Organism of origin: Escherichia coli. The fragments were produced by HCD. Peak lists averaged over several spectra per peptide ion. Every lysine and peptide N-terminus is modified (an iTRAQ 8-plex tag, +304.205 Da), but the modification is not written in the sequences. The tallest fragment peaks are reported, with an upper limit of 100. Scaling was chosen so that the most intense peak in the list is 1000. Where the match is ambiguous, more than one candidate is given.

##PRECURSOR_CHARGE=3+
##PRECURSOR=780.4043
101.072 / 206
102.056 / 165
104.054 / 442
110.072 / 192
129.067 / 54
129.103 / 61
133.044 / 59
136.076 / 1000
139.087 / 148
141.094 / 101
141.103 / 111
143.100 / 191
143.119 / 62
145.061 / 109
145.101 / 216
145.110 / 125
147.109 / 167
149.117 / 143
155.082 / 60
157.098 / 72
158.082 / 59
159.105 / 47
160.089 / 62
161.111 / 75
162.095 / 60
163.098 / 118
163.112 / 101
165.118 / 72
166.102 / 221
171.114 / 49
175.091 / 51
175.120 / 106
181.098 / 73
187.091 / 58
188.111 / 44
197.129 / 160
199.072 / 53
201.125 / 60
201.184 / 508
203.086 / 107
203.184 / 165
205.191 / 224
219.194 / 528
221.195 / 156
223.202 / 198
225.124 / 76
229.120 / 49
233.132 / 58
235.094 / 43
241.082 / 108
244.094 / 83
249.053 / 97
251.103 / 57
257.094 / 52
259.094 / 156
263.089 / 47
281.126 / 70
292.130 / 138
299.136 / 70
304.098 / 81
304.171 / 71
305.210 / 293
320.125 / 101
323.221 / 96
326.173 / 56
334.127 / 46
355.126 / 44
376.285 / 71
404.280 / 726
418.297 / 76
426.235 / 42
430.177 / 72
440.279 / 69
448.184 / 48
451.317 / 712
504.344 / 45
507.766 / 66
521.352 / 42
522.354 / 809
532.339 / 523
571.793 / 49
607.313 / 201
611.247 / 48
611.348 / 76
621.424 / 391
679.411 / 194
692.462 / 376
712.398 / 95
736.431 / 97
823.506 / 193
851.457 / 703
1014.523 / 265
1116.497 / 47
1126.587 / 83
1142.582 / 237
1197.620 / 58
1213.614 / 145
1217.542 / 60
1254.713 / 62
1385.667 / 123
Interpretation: VQFGDYQAN(+0.98)GMMAVAK (confidence 0.99)
Elemental formula: C89[13C]14H163N25[15N]2O30S2; Calculated monoisotopic mass: 2338.1911 Da; Explained intensity: 54%; Stretches of unproven order: N9-G10
Peak annotations: Q immonium = 101.07, M immonium = 104.05, Y immonium = 136.08, int(AV-CO) = 143.12, int(AV) = 171.11, int(MA-CO) = 175.09, int(MA) = 203.09, int(MM-CO) = 235.09, int(AN(+0.98)G) = 244.09, int(MM) = 263.09, int(YQ) = 292.13, int(N(+0.98)GM) = 304.10, intact tag = 305.21, int(FGD) = 320.13, int(MMA) = 334.13, a1+ = 376.29, b1+ = 404.28, int(QFGD) = 448.18, y1+ = 451.32, a2+ = 504.34, y2+ = 522.35, b2+ = 532.34, y3+ = 621.42, b3+ = 679.41, y4+ = 692.46, b4+ = 736.43, y5+ = 823.51, b5+ = 851.46, b6+ = 1014.52, y8+ = 1126.59, b7+ = 1142.58, y9+ = 1197.62, b8+ = 1213.61, b10+ = 1385.67